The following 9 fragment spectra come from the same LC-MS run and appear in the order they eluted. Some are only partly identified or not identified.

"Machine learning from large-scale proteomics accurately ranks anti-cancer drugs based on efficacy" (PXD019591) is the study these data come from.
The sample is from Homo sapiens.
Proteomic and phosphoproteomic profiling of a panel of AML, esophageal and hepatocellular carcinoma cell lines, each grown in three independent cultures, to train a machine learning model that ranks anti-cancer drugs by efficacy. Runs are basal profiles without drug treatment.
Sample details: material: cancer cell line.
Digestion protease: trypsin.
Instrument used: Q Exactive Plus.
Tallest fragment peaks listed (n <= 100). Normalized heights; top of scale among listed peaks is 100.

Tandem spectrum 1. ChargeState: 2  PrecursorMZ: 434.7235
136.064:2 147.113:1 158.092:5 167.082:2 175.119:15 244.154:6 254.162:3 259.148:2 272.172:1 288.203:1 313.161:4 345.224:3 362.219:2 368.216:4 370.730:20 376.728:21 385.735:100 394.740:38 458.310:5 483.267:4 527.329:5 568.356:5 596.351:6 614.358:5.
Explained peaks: 158.092 y(1)-NH3, 175.119 y(1), 288.203 y(2), 313.161 b(3)-H3PO4, 345.224 y(3), 385.735 precursor-H3PO4²⁺, 458.310 y(4), 483.267 b(5)-H3PO4, 527.329 y(5)-H2O, 596.351 b(6)-H3PO4, 614.358 y(6)-H3PO4
Proposed peptide: RS[Phospho]SIGLR
Estimated probability: 55%
Alternative assignments: RSS[Phospho]IGLR (confidence 45%)

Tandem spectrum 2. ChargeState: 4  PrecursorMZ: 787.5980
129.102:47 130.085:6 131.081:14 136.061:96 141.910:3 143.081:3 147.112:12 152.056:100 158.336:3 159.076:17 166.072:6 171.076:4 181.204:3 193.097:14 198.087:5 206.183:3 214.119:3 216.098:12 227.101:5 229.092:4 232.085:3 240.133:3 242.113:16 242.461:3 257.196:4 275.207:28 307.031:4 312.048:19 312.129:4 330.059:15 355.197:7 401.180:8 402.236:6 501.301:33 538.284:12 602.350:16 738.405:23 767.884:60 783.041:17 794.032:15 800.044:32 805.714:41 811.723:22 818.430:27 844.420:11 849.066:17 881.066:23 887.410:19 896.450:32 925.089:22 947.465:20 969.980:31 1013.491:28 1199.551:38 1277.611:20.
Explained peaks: 129.102 y(1)-H2O, 130.085 y(1)-NH3, 131.081 a(2), 147.112 y(1), 159.076 b(2), 242.113 b(3)-H2O, 257.196 y(2)-H2O, 275.207 y(2), 355.197 int. PEK, 501.301 y(4), 538.284 y(9)²⁺, 602.350 y(5), 767.884 y(14)²⁺, 818.430 y(7), 896.450 y(17)²⁺, 947.465 y(8), 969.980 y(18)²⁺, 1013.491 y(19)²⁺, 1277.611 y(11)
Proposed peptide: ASTNNES[Phospho]SNHSFGSLGSLSDKESETPEKK
Estimated probability: 40%
Alternative assignments: ASTNNESS[Phospho]NHSFGSLGSLSDKESETPEKK (confidence 35%); AST[Phospho]NNESSNHSFGSLGSLSDKESETPEKK (confidence 15%)

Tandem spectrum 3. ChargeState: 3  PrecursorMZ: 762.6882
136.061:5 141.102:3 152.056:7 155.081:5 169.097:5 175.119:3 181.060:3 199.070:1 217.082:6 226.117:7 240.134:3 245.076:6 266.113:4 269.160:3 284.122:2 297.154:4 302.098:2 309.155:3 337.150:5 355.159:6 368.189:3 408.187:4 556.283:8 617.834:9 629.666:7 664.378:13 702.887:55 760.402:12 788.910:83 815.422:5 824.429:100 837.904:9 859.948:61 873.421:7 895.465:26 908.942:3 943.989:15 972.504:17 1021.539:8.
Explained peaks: 141.102 int. PA-CO, 155.081 int. GP, 169.097 int. PA, 175.119 y(1), 217.082 a(2), 226.117 int. GPA, 240.134 int. PAA, 245.076 b(2), 266.113 int. EGP-H2O, 284.122 int. EGP, 297.154 int. GPAA, 302.098 b(3), 355.159 int. EGPA, 556.283 y(5)-H3PO4, 617.834 y(12)-H3PO4²⁺, 702.887 y(14)-H3PO4²⁺, 760.402 y(15)-H3PO4²⁺, 788.910 y(16)-H3PO4²⁺, 824.429 y(17)-H3PO4²⁺, 837.904 y(16)²⁺, 859.948 y(18)-H3PO4²⁺, 873.421 y(17)²⁺, 895.465 y(19)-H3PO4²⁺, 908.942 y(18)²⁺, 943.989 y(20)-H3PO4²⁺, 972.504 y(21)-H3PO4²⁺, 1021.539 y(10)-H3PO4
Proposed peptide: DEGPAAAGDGLGRPLGPTPS[Phospho]QSR
Estimated probability: 45%
Alternative assignments: DEGPAAAGDGLGRPLGPTPSQS[Phospho]R (confidence 30%); DEGPAAAGDGLGRPLGPT[Phospho]PSQSR (confidence 20%)

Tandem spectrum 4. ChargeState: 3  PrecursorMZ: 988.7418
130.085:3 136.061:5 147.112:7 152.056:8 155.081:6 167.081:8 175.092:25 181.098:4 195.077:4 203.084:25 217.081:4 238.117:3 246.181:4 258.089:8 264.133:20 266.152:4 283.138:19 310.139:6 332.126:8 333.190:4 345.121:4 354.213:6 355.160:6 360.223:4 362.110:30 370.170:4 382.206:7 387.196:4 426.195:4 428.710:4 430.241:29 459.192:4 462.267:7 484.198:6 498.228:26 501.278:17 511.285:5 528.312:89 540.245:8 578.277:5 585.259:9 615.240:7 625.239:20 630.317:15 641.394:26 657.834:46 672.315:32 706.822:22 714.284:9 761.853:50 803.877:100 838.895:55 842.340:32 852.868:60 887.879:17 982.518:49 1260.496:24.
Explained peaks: 130.085 y(1)-NH3, 147.112 y(1), 175.092 a(2), 203.084 b(2), 217.081 int. ES, 246.181 y(2), 258.089 int. PC[Carbamidomethyl], 283.138 int. PAN, 332.126 b(3), 345.121 int. SPC[Carbamidomethyl], 360.223 y(3), 362.110 int. PPS[Phospho], 370.170 int. PSGQ, 382.206 int. PANV, 498.228 int. PSGQQ, 511.285 y(5)-NH3, 528.312 y(5), 641.394 y(6), 672.315 y(12)²⁺, 706.822 y(13)-H3PO4²⁺, 803.877 y(15)-H3PO4²⁺, 852.868 y(15)²⁺, 982.518 y(9), 1260.496 b(12)
Proposed peptide: MAESPC[Carbamidomethyl]SPSGQQPPS[Phospho]PPS[Phospho]PDELPANVK
Estimated probability: 90%

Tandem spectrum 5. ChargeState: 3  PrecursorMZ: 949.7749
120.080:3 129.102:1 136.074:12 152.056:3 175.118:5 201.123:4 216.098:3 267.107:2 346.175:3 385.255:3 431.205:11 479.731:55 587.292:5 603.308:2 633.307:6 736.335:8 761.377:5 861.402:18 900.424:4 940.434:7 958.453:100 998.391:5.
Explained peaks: 120.080 imm(F), 136.074 imm(Y), 175.118 y(1), 201.123 b(2), 216.098 int. NT, 346.175 b(3)-H2O, 431.205 y(7)²⁺, 479.731 y(8)²⁺, 633.307 y(5), 861.402 y(7), 940.434 y(8)-H2O, 958.453 y(8)
Proposed peptide: LSYPPHSVS[Phospho]PTDINTSLPPMSSFHR
Estimated probability: 55%
Alternative assignments: LSYPPHS[Phospho]VSPTDINTSLPPMSSFHR (confidence 15%); LSYPPHSVSPTDINTS[Phospho]LPPMSSFHR (confidence 5%); LSYPPHSVSPTDINT[Phospho]SLPPMSSFHR (confidence 5%); something else (confidence 20%)

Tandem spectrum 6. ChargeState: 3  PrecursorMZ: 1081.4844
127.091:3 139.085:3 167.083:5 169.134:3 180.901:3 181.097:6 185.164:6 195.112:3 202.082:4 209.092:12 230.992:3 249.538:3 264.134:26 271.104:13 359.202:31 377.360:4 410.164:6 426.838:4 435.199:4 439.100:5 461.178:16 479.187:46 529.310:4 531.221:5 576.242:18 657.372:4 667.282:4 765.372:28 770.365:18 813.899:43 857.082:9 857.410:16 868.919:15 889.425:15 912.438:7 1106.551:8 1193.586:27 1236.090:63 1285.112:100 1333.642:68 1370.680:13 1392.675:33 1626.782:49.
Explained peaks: 181.097 a(2), 195.112 int. PP, 202.082 int. SN, 209.092 b(2), 359.202 y(3), 410.164 b(4), 479.187 b(5)-H3PO4, 529.310 y(5), 576.242 b(6)-H3PO4, 657.372 y(6), 765.372 y(15)²⁺, 813.899 y(16)²⁺, 868.919 y(17)-H2O²⁺, 1106.551 y(10), 1193.586 y(11), 1285.112 y(25)²⁺, 1333.642 y(26)²⁺, 1392.675 y(14), 1626.782 y(16)
Proposed peptide: [Gln->pyro-Glu]-QPSNS[Phospho]PPPMSSAMIQPHGAASSSQFQGLPSR
Estimated probability: 85%
Alternative assignments: something else (confidence 15%)

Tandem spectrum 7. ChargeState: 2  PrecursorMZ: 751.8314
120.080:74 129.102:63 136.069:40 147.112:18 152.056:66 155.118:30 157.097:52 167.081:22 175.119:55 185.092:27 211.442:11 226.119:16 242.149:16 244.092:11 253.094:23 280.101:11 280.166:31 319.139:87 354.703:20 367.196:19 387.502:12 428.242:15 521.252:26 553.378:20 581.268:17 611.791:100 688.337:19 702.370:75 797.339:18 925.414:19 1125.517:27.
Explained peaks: 253.094 a(2), 280.166 b(3)-H3PO4, 319.139 y(2), 367.196 b(4)-H3PO4, 581.268 y(4), 611.791 y(10)²⁺, 797.339 y(6), 925.414 y(7), 1125.517 y(9)
Proposed peptide: S[Phospho]IPSLQSEYVHY
Estimated probability: 99%

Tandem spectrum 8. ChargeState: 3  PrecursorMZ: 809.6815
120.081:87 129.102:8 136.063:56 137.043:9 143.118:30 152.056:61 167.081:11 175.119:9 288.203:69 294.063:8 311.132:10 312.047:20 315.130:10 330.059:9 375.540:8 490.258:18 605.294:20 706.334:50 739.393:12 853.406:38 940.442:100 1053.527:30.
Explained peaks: 120.081 imm(F), 175.119 y(1), 288.203 y(2), 490.258 y(4), 605.294 y(5), 706.334 y(6), 853.406 y(7), 940.442 y(8), 1053.527 y(9)
Proposed peptide: SSSGSSVQS[Phospho]PQDFLSFTDSDLR
Estimated probability: 45%
Alternative assignments: S[Phospho]SSGSSVQSPQDFLSFTDSDLR (confidence 10%); SS[Phospho]SGSSVQSPQDFLSFTDSDLR (confidence 10%); SSSGS[Phospho]SVQSPQDFLSFTDSDLR (confidence 10%); something else (confidence 25%)

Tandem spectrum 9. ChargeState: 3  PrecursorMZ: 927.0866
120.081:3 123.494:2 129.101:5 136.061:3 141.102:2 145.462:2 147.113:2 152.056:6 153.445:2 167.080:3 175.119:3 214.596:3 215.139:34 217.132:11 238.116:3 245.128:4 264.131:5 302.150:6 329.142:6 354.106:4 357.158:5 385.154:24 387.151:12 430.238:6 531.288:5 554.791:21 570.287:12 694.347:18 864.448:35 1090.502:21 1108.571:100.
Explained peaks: 120.081 imm(F), 175.119 y(1), 245.128 y(2)-NH3, 302.150 int. PFG, 354.106 b(3), 430.238 y(4), 531.288 y(5), 554.791 y(10)²⁺, 570.287 b(7)-H3PO4, 694.347 y(6), 864.448 y(8), 1108.571 y(10)
Proposed peptide: S[Phospho]VSSVAGMGMDPSTAGGVPFGLYTPASR
Estimated probability: 40%
Alternative assignments: SVS[Phospho]SVAGMGMDPSTAGGVPFGLYTPASR (confidence 30%); SVSS[Phospho]VAGMGMDPSTAGGVPFGLYTPASR (confidence 10%); something else (confidence 20%)